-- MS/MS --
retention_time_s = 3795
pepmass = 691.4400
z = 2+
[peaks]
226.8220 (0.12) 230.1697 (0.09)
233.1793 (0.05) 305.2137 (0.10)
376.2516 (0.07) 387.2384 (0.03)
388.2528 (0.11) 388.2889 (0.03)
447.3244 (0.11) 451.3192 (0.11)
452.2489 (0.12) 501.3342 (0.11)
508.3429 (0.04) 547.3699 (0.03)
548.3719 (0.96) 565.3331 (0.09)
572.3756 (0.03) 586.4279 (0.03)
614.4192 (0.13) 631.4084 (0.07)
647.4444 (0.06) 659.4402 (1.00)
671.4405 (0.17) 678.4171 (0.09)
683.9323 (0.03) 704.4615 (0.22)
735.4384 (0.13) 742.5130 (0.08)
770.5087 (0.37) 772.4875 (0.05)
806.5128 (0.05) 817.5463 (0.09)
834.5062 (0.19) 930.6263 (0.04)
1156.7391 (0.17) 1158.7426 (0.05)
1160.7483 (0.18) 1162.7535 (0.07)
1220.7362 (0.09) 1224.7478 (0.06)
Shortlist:
1) (+304.21)-M(+15.99)IIGVPK(+304.21), probability 0.99
Modifications: a TMTpro tag on the N-terminus, oxidation on M1 and a TMTpro tag on K7 | Chemical formula: C51[13C]14H114N10[15N]4O15S | Monoisotopic mass: 1380.8660 Da | Error: -0.4 ppm | Cleavages seen: 6 of 6 | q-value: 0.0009 | From protein: Alanine dehydrogenase (alaDH, Q6MKC3) | Residues: 1-7 | Residues whose order the peaks leave open: none
Peak assignments: prec-CH4SO++ (659.4402), y2 (548.3719), b5-CH4SO (770.5087), y4 (704.4615), b5 (834.5062), b4-CH4SO (671.4405), b3-CH4SO (614.4192), b4 (735.4384), b1 (452.2489), b2-CH4SO (501.3342), y1 (451.3192), whole tag (305.2137), y5 (817.5463), b2 (565.3331), b3 (678.4171), y3 (647.4444), a5 (806.5128), y6 (930.6263)

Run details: Derived from Bdellovibrio bacteriovorus HD100. Conditions of this sample: strain: HD100 and K-12 MG1655; material: cell pellet; genotype: wild type; medium: Ca/HEPES buffer. Protein cleavage by trypsin. Recorded on Orbitrap Fusion Lumos.